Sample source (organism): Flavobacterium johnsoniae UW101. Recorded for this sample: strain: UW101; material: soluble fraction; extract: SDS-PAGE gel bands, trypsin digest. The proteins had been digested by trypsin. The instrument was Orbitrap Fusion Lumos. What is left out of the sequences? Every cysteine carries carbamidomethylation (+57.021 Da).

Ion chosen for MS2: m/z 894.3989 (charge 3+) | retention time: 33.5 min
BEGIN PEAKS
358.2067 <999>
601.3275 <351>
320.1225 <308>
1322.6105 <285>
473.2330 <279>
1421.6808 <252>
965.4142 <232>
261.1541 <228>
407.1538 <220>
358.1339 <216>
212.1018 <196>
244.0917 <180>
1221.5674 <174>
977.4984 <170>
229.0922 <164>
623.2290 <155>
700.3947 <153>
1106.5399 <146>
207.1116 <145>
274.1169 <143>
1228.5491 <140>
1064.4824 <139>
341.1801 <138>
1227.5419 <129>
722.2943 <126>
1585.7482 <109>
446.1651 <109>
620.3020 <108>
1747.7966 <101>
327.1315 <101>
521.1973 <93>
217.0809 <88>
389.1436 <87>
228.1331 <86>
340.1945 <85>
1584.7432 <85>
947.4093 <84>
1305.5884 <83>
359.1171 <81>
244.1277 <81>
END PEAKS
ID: GSFGDLNNEYYVTDENYVKDPNK
ID confidence: 0.99
Modified residues: none | Elemental formula: C118H169N29O43 | Error: -6.7 ppm | Share of listed intensity explained: 82% | Bonds covered: 12 of 22 | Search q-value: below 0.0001 | Protein match: TonB-dependent receptor (Fjoh_4785, A5FAJ0) | Residues: 448-470 | Observed mass: 2680.175 Da | Order not shown by the fragments: G1-E9, N16-Y17, N22-K23
Ions assigned: {"358.2067": "y3", "601.3275": "y5", "320.1225": "int FGD", "1322.6105": "y11", "473.2330": "y4", "1421.6808": "y12", "261.1541": "y2", "407.1538": "int NEY", "358.1339": "int NNE", "212.1018": "int PN", "244.0917": "int NE", "1221.5674": "y10", "977.4984": "y8", "229.0922": "int NN", "700.3947": "y6", "1106.5399": "y9", "274.1169": "b3-H2O", "341.1801": "y3-NH3", "1585.7482": "y13 iso1", "446.1651": "b5-H2O", "1747.7966": "y14", "327.1315": "int YY", "521.1973": "int NNEY", "217.0809": "int TD", "389.1436": "int NEY-H2O", "228.1331": "int LN", "340.1945": "y3-H2O", "1584.7432": "y13", "1305.5884": "y11-NH3", "359.1171": "int DEN", "244.1277": "y2-NH3"}